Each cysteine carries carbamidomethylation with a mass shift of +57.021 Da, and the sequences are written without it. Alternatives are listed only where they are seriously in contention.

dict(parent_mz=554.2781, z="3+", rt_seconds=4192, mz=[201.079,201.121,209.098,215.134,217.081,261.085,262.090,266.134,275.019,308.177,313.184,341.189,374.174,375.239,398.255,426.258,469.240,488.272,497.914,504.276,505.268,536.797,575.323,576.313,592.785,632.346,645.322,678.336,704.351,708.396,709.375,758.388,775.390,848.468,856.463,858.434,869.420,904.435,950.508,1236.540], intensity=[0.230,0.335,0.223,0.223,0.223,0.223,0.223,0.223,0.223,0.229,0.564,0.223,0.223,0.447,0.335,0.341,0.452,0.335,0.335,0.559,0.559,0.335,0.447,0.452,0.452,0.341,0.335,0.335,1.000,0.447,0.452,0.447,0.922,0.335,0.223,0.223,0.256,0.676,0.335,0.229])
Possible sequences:
  AQLIMEAEAEAESIR (confidence 0.99)
Modified residues: none
Intensity explained: 34%
Backbone bonds with an ion: 7 of 14
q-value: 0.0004
Peaks accounted for:
313.18 → b3
374.17 → internal-IME
375.24 → y3
504.28 → y4
575.32 → y5
704.35 → y6
775.39 → y7
869.42 → b8-NH3
904.44 → y8

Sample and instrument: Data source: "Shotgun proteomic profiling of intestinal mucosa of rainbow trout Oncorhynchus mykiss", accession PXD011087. Sample organism: Oncorhynchus mykiss. Conditions of this sample: material: posterior intestinal mucosa; treatment: mock exposure (sterile tryptic soya broth); time: 3 days post exposure; extract: FASP tryptic digest. Proteolysis: trypsin. Spectrometer: TripleTOF 5600.